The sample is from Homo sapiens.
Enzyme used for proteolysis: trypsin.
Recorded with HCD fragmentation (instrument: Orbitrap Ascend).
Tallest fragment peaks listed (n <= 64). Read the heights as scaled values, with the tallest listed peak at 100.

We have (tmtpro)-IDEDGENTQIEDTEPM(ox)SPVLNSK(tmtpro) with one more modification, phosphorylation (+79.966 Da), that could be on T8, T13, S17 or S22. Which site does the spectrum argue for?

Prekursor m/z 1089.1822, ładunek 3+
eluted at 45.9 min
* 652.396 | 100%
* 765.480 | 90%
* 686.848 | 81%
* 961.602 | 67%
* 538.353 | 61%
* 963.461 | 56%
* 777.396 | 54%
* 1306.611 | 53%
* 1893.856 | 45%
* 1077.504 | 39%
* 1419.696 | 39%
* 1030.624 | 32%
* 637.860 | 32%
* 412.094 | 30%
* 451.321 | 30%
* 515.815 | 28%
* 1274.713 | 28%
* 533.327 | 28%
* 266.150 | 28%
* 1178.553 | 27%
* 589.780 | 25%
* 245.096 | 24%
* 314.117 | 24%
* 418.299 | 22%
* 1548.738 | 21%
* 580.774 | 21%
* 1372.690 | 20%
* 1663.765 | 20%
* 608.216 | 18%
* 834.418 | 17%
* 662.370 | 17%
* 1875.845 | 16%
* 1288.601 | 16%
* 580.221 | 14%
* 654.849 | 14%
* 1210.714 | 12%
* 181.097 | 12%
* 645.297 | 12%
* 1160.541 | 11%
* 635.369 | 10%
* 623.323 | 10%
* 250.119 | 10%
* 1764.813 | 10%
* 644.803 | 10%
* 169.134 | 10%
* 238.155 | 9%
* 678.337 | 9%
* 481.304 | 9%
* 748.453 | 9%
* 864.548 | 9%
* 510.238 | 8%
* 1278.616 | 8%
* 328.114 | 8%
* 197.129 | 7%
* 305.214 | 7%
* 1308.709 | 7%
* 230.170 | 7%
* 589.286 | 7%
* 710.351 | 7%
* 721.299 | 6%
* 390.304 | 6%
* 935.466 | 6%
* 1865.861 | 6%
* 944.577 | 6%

The ion evidence from y9^2+ at 686.848, y9 at 1372.690 and b14 at 1893.856 matches a modified S17 and not a modification on T13. Judged by y3 at 652.396, y4 at 765.480 and y6 at 961.602, the fit is to S17 and not to S22. Putting the modification on S17 matches y9^2+ at 686.848, b9 at 1306.611 and b14 at 1893.856; putting it on T8 does not. The modified site is S17, giving (tmtpro)-IDEDGENTQIEDTEPM(ox)S(ph)PVLNSK(tmtpro).

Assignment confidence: 0.99
Peaks accounted for: 451.321: y1; 538.353: y2; 652.396: y3; 765.480: y4; 864.548: y5; 961.602: y6; 481.304: y6^2+; 1372.690: y9; 686.848: y9^2+; 418.299: b1; 533.327: b2; 662.370: b3; 777.396: b4; 834.418: b5; 963.461: b6; 1077.504: b7; 1178.553: b8; 1306.611: b9; 1419.696: b10; 1548.738: b11; 1663.765: b12; 1764.813: b13; 1893.856: b14; 635.369: y3-17; 748.453: y4-17; 944.577: y6-17; 1030.624: y7-98; 515.815: y7-98^2+; 1274.713: y9-98; 637.860: y9-98^2+; 654.849: y9-64^2+; 678.337: y9-17^2+; 1160.541: b8-18; 1288.601: b9-18; 1875.845: b14-18; 390.304: a1; 935.466: a6; 1278.616: a9; 1865.861: a14; 169.134: internal PV-28; 197.129: internal PV; 245.096: internal PM(ox); 412.094: internal PM(ox)S(ph); 608.216: internal PM(ox)S(ph)PV; 721.299: internal PM(ox)S(ph)PVL; 305.214: intact tag